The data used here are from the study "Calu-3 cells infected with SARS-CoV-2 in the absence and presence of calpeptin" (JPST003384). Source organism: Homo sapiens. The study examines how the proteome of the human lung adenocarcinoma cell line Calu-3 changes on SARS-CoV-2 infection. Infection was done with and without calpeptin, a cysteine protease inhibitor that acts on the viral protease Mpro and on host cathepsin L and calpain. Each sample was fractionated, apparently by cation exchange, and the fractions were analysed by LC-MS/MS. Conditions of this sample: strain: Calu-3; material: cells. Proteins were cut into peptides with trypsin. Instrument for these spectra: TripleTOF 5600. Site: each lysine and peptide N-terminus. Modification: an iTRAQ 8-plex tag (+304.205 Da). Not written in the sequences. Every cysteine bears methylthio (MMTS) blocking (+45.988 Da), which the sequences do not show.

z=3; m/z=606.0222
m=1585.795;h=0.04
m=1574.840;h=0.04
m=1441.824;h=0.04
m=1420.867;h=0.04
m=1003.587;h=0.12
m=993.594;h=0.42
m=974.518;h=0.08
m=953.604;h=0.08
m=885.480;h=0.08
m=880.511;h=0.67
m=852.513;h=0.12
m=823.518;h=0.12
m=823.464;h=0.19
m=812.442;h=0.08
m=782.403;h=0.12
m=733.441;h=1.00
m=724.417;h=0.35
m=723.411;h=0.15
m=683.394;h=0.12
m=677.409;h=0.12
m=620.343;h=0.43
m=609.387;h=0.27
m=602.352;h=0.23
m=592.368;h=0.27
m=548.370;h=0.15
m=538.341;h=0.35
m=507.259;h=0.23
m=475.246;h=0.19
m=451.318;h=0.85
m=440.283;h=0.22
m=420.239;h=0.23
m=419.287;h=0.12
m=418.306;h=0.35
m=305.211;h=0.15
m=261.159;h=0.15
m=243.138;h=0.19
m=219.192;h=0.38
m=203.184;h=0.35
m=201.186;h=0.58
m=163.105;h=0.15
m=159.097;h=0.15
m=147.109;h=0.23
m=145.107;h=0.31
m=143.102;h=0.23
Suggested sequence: DSLIFLVDASK
Match confidence: 90%
Modified residues: only the fixed ones
Calculated mass: 1815.0603 Da
Mass error: -8.6 ppm
Protein: X-ray repair cross-complementing protein 6 (XRCC6, P12956)
Taxon: Homo sapiens
Measured neutral mass: 1815.045 Da
Residues the ladder does not order: S2-I4
Assignments: 261.159 -> internal IF | 305.211 -> intact tag | 420.239 -> b1 | 451.318 -> y1 | 538.341 -> y2 | 592.368 -> a3 | 602.352 -> b3-H2O | 609.387 -> y3 | 724.417 -> y4 | 733.441 -> b4 | 852.513 -> a5 | 880.511 -> b5 | 993.594 -> b6